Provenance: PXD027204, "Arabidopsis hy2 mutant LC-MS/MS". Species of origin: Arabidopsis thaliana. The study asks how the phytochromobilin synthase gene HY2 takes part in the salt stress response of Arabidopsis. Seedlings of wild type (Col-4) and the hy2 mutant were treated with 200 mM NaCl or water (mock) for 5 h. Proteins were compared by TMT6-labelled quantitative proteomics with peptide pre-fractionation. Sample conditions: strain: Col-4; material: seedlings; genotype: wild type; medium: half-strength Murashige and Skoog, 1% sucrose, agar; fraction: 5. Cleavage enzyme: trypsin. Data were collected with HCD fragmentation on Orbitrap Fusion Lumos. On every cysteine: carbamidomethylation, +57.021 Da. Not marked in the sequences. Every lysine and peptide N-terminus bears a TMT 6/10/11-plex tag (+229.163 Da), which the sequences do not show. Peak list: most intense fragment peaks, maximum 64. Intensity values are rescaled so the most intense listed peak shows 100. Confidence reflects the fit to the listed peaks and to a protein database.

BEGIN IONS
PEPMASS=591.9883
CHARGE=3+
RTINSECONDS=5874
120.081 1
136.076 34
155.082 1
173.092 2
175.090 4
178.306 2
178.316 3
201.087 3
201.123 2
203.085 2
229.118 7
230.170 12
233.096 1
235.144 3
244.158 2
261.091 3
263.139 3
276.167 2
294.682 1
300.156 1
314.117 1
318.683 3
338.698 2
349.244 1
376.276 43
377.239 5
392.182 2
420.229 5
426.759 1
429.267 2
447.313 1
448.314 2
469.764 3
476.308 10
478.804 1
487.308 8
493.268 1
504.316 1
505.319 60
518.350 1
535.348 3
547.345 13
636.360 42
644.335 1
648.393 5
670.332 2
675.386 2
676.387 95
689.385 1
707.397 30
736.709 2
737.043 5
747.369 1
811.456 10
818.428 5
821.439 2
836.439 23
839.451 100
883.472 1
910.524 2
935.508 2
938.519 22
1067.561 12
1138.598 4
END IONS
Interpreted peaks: b5 = 839.451, b4 = 676.387, y2 = 505.319, y1 = 376.276, y3 = 636.360, imm Y = 136.076, y4 = 707.397, y5 = 836.439, b6 = 938.519, b3 = 547.345, whole tag = 230.170, b7 = 1067.561, a5 = 811.456, b2 = 476.308, y2-H2O = 487.308, int. VE = 229.118, b1 = 377.239, a4 = 648.393, y5-H2O = 818.428, b8 = 1138.598, int. AM-CO = 175.090, int. AE = 201.087, int. ME = 261.091, int. YV-CO = 235.144, int. YV = 263.139, y3++ = 318.683, b5-H2O = 821.439, a6 = 910.524, int. VE-CO = 201.123, a2 = 448.314, int. AM = 203.085, int. AE-CO = 173.092, y6 = 935.508, y2-H2O++ = 244.158, int. EYV = 392.182, int. VAE = 300.156, int. ME-CO = 233.096, y4-H2O = 689.385, a1 = 349.244, imm F = 120.081
Putative peptide: FVAEYVEAMEK
Posterior probability: 99%
Mods: only the fixed ones
Intensity explained: 92%
Precursor neutral mass: 1772.943 Da
Order not shown by the fragments: none